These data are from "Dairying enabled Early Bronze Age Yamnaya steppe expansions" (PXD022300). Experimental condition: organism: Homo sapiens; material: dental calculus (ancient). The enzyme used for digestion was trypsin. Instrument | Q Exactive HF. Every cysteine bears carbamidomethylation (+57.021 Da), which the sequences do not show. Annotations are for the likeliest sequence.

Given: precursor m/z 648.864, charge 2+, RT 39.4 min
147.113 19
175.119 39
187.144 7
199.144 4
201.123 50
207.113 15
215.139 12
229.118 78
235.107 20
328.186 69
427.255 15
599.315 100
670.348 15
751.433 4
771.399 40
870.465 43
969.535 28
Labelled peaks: {"y1": 147.113, "y7": 599.315, "y8": 670.348, "y9": 771.399, "y10": 870.465, "y11": 969.535, "b2": 229.118, "b3": 328.186, "b4": 427.255, "a2": 201.123, "internal-VV": 199.144}
Peptide matches: {"DLVVVTAPGPGSGK": "99%"}
PTMs: none
Monoisotopic mass: 1295.7085 Da
Share of listed intensity explained: 83%
Precursor neutral mass: 1295.713 Da